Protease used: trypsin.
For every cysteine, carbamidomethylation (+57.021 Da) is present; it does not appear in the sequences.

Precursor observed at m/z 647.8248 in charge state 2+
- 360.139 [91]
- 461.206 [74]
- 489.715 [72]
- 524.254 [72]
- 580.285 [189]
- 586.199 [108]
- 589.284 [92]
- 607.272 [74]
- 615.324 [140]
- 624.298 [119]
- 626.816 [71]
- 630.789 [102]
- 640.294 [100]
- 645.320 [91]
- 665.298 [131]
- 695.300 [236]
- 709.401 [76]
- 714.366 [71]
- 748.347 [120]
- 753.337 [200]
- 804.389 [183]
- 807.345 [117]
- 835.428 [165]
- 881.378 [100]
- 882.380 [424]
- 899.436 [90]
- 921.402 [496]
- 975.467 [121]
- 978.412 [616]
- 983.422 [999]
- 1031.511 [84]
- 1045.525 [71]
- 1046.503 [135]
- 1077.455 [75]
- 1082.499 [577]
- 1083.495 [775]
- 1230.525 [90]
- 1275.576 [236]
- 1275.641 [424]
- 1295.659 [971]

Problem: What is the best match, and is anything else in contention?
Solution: VIVTEEYANEK
Certainty: 99%
Alternative assignments: none close

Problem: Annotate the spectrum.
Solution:
360.139 → internal-TEE
589.284 → y10-18^2+
607.272 → y5-17
624.298 → y5
753.337 → y6
882.380 → y7
983.422 → y8
1082.499 → y9
1083.495 → y9 isotope